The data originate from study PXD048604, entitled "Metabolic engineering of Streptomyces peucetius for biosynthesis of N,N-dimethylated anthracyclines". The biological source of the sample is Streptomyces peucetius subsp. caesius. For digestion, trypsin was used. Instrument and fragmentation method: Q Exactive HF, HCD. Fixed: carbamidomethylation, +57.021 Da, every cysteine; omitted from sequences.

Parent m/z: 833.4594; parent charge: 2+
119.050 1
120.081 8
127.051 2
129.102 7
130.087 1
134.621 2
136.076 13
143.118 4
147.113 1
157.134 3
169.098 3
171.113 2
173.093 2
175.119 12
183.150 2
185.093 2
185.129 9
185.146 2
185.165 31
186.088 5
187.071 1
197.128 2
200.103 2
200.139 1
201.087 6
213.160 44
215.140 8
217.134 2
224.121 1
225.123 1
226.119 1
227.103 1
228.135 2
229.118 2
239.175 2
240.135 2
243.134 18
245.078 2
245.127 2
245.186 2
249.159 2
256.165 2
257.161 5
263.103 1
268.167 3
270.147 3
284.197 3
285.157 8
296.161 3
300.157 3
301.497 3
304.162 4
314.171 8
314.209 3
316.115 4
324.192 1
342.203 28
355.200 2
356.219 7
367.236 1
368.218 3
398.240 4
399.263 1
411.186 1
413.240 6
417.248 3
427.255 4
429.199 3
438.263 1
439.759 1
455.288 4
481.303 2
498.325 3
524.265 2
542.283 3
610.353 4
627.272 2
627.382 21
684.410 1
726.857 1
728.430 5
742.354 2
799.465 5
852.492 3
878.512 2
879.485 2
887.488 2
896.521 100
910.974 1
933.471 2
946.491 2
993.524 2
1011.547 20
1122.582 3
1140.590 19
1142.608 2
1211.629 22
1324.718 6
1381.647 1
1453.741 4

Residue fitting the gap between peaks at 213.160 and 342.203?
Difference 129.043, in line with glutamate (E) (residue mass 129.043).

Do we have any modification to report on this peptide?
None.

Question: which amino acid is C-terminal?
R = arginine.

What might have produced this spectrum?
VLELAEDPATPLLER
Estimated probability: 0.99

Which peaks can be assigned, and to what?
y8 896.52
b2 213.16
a2 185.17
b3 342.20
y11 1211.63
y5 627.38
y9 1011.55
y10 1140.59
internal LE 243.13
y1 175.12
internal LA 185.13
internal LE-CO 215.14
internal ELA 314.17
internal LEL 356.22
internal AE 201.09
y12 1324.72
y6 728.43
y7 799.47
b4 455.29
internal LELA 427.26
y2 304.16
internal AED 316.12
y5-NH3 610.35
y3 417.25
internal LA-CO 157.13
y10-H2O 1122.58
internal PAT 270.15
internal PA 169.10
internal LAED 429.20
a3 314.21
internal ELA-H2O 296.16
internal AT 173.09
y8-H2O 878.51
internal ED 245.08
b3-H2O 324.19
y8-H2O 2+ 439.76
internal LE-H2O 225.12